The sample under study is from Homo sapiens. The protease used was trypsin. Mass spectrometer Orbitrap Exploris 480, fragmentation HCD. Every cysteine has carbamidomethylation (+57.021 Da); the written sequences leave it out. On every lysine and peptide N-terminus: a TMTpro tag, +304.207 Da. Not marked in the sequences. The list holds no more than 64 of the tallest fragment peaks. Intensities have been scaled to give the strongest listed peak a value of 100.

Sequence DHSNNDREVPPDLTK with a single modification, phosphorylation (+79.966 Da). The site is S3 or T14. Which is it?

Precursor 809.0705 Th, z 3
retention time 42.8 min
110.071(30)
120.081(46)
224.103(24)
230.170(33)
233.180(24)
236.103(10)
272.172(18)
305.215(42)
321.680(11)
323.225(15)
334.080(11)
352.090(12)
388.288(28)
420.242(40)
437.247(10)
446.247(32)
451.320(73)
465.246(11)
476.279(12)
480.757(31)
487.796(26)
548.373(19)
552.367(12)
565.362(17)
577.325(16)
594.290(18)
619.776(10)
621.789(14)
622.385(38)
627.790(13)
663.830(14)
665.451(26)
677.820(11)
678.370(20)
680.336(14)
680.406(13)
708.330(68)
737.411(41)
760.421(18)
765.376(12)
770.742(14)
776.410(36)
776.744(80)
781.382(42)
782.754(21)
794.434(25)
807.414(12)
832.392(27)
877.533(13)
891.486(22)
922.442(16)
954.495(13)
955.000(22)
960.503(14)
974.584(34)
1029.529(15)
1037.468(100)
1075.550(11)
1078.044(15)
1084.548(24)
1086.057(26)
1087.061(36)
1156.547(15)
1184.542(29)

Modified at S3: DHS(+79.97)NNDREVPPDLTK. A fit to y6²⁺ at 487.796, y10²⁺ at 737.411 and y6 at 974.584 is obtained with S3 and not with T14.

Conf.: firm
Annotated peaks: y1 451.32; y2 552.37; y3 665.45; y5 877.53; y6 974.58; y6²⁺ 487.80; y10²⁺ 737.41; y11²⁺ 794.43; b1 420.24; y14-H3PO4²⁺ 954.50; b8-H3PO4²⁺ 627.79; precursor-H3PO4³⁺ 776.41; immonium H 110.07; intact tag 305.22; precursor-H3PO4³⁺ 13C 776.74; y14-H3PO4²⁺ 13C 955.00